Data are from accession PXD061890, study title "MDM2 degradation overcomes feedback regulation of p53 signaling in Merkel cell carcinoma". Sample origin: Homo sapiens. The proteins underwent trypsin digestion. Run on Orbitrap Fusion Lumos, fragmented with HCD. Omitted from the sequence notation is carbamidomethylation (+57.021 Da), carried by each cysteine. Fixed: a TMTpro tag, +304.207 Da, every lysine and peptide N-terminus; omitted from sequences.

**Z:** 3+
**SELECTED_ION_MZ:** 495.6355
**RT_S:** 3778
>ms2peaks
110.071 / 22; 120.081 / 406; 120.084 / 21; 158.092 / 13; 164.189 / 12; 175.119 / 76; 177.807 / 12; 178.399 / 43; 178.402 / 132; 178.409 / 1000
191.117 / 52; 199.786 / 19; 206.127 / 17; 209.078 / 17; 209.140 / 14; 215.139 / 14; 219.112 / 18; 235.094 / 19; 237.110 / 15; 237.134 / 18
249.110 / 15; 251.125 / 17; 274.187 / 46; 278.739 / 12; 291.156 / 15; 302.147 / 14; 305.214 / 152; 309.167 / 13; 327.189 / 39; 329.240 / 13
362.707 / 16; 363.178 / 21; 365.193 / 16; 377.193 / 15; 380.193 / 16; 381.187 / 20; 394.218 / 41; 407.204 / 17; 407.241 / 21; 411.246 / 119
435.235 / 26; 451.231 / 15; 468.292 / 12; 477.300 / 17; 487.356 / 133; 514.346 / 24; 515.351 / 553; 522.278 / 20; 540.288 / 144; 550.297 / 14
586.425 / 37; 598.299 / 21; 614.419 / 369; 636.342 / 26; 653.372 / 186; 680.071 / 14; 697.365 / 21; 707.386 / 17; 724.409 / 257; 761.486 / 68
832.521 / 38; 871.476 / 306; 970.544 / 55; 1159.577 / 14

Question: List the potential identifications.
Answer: PIVFALEHVR (confident)

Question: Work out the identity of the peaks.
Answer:
  175.119 y1 +R
  274.187 y2 +V
  411.246 y3 +H
  206.127 y3++
  540.288 y4 +E
  653.372 y5 +L
  327.189 y5++
  724.409 y6 +A
  362.707 y6++
  871.476 y7 +F
  970.544 y8 +V
  515.351 b2 +PI
  614.419 b3 +V
  761.486 b4 +F
  832.521 b5 +A
  158.092 y1-NH3
  394.218 y3-NH3
  522.278 y4-H2O
  636.342 y5-NH3
  707.386 y6-NH3
  487.356 a2
  586.425 a3
  191.117 internal FA-CO
  209.140 internal HV-CO
  219.112 internal FA
  237.134 internal HV
  380.193 internal LEH
  451.231 internal ALEH
  110.071 immonium H
  120.081 immonium F
  305.214 cleaved tag

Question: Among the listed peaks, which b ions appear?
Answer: b2, b3, b4 and b5.